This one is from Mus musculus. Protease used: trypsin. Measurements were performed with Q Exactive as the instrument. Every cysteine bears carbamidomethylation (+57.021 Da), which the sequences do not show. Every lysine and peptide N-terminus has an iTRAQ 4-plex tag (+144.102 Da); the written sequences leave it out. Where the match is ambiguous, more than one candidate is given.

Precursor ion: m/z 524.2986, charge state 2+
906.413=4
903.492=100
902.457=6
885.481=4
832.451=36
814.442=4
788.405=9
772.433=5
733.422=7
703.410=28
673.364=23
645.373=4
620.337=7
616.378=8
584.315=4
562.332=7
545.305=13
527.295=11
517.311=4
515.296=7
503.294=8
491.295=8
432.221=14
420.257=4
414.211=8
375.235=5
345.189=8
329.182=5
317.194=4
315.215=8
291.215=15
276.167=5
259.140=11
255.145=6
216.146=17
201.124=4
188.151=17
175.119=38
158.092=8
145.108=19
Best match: AESLQVTR
Confidence in the match: almost certain, 99%
Modified residues: only the fixed ones; Molecular formula: C41[13C]3H78N13[15N]O15; Explained intensity: 63%; Bonds covered: 7 of 7; Source protein: Vesicle-fusing ATPase (Nsf, P46460); Protein positions: 470-477; Stretches of unproven order: none
Peak labels:
175.12	y1
276.17	y2
375.24	y3
503.29	y4
616.38	y5
703.41	y6
832.45	y7
216.15	b1
345.19	b2
432.22	b3
545.31	b4
673.36	b5
772.43	b6
158.09	y1-NH3
259.14	y2-NH3
814.44	y7-H2O
414.21	b3-H2O
527.30	b4-H2O
188.15	a1
317.19	a2
517.31	a4
645.37	a5
515.30	p-H2O++
201.12	SL internal
329.18	SLQ internal
145.11	whole tag